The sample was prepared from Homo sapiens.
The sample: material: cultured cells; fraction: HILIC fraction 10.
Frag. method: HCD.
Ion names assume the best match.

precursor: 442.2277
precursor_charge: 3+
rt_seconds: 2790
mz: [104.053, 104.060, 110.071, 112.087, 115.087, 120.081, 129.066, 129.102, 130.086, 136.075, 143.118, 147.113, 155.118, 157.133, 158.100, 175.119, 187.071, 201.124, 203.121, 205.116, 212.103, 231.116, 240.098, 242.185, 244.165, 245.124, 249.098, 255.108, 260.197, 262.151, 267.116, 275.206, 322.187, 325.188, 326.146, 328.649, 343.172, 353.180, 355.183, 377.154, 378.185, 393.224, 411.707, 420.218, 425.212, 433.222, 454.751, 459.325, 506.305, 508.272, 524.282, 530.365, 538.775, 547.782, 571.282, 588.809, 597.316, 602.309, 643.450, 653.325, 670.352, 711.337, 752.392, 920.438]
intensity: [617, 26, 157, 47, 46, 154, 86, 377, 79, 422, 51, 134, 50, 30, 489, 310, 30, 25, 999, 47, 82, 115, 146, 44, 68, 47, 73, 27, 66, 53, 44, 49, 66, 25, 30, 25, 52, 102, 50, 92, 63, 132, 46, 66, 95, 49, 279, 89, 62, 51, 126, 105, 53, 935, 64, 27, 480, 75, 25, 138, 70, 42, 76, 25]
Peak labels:
175.12: y1 +R
262.15: y2 +S
425.21: y3 +Y
524.28: y4 +V
653.33: y5 +E
752.39: y6 +V
454.75: y7++ +R
547.78: y9++ +AD
597.32: y10++ +V
231.12: b2 +MV
245.12: y2-NH3
538.78: y9-H2O++
203.12: a2
187.07: AD internal
343.17: ADR internal
104.05: imm M
112.09: imm R-NH3
136.08: imm Y
Proposed sequence: MVADRVEVYSR [0.99]
Modifications: none; Theoretical neutral mass: 1323.6605 Da; Precursor error: +0.6 ppm; Explained intensity: 57%; Bond coverage: 9 of 10; Organism: Homo sapiens; Observed mass: 1323.661 Da; Residues the ladder does not order: A3-D4